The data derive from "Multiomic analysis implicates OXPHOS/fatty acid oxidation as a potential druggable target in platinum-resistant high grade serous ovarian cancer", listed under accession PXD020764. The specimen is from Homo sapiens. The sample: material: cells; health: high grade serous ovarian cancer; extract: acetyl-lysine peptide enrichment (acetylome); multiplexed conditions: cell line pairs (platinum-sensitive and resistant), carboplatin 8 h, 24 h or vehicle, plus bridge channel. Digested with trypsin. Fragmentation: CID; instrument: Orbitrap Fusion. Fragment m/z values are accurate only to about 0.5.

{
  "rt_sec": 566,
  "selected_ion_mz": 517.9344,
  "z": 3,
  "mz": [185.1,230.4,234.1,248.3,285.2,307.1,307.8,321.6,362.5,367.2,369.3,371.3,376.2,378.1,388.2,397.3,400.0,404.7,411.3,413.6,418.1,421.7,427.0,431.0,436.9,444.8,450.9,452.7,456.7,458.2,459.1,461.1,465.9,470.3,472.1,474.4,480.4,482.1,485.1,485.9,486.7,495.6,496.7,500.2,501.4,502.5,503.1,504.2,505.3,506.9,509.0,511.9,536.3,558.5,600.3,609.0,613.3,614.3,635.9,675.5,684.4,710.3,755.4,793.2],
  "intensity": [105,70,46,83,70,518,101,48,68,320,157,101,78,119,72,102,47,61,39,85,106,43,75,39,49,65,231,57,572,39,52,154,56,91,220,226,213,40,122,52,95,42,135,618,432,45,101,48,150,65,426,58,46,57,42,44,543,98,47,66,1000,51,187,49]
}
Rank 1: [Acetyl]-AAPAQQTTQPGGGK[Acetyl]R
Estimated confidence: 0.99
Molecular formula: C64H106N22O23 | Mass error: +0.8 ppm | Explained intensity: 42% | Bond coverage: 10 of 14 | From protein: THUMP domain-containing protein 1 (THUMPD1, Q9NXG2) | Protein positions: 2-16 | Order not fixed by the main ion series: P10-G11, G12-R15
Annotated peaks:
185.1 b2
307.1 y6^2
371.3 y7^2
397.3 b8-H2O^2
421.7 y8^2
456.7 y13^3
459.1 y4
470.3 b9^2
472.1 y9^2
480.4 y14^3
536.3 y10^2
600.3 y11^2
613.3 y6
614.3 y6 iso1
635.9 y12^2
684.4 y13^2
710.3 b7